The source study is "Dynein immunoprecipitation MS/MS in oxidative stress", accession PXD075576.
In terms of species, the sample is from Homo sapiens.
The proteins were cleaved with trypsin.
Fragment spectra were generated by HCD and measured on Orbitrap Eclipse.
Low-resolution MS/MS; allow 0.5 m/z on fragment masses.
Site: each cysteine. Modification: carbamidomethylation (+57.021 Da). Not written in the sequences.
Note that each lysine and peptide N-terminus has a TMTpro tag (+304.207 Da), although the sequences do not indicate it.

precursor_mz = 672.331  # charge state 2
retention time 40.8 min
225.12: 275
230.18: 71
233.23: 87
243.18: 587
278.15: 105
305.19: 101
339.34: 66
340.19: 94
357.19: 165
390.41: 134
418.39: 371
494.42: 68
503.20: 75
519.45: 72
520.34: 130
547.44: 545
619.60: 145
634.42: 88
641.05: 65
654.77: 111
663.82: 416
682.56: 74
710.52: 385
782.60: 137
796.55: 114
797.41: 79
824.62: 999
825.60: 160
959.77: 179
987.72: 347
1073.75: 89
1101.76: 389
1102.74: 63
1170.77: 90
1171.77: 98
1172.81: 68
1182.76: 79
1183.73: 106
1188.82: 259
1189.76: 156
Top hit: LEYNYNSH
How sure: almost certain
PTMs: only the fixed ones | Monoisotopic mass: 1342.6478 Da | Explained intensity: 83% | Bond coverage: 7 of 7 | Protein's organism: Aequorea victoria | Measured neutral mass: 1342.647 Da | Residues the ladder does not order: none
Fragment ions:
ion	m/z
y2-H2O	225.12
y2	243.18
y3-H2O	339.34
y3-NH3	340.19
y3	357.19
a1	390.41
b1	418.39
y4-NH3	503.20
a2	519.45
y4	520.34
b2	547.44
y5	634.42
precursor-H2O 2+	663.82
a3	682.56
b3	710.52
a4	796.55
b4	824.62
b4 13C	825.60
b5	987.72
a6	1073.75
b6	1101.76
b6 13C	1102.74
b7-H2O	1170.77
b7-NH3	1171.77
b7-NH3 13C	1172.81
b7	1188.82
b7 13C	1189.76